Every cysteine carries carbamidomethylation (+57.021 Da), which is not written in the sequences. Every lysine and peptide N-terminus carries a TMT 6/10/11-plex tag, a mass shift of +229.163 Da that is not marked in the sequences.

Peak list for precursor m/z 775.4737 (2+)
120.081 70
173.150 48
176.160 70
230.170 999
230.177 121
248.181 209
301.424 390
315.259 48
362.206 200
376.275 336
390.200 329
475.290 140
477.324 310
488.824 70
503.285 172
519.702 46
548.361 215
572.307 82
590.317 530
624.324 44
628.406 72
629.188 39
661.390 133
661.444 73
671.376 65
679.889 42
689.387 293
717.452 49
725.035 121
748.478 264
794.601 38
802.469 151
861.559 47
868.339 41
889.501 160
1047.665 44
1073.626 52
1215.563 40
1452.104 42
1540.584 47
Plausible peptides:
* CLSVISLATK 0.99
PTMs: only the fixed ones
Calculated monoisotopic mass: 1548.9315 Da
Source protein: Wings apart-like protein homolog (Wapl, Q65Z40)
Residues: 684-693
Species: Mus musculus
Neutral mass: 1548.933 Da
Order not shown by the fragments: none
Peak assignments:
376.275 → y1
477.324 → y2
548.361 → y3
661.444 → y4
748.478 → y5
861.559 → y6
1047.665 → y8
390.200 → b1
503.285 → b2
590.317 → b3
689.387 → b4
802.469 → b5
889.501 → b6
1073.626 → b8
572.307 → b3-H2O
671.376 → b4-H2O
362.206 → a1
475.290 → a2
661.390 → a4
230.170 → tag ion

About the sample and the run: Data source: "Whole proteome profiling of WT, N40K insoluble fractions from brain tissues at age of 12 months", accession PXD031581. The sample analysed here came from Mus musculus. Sample details: run type: fraction series; material: hippocampus; time: 12 months of age; extract: RIPA-insoluble fraction (8 M urea, 2% SDS); tmt mix: wild type and N40K transgenic; fraction: 34. The peptides result from digestion with trypsin. Fragmentation: HCD; instrument: Q Exactive HF.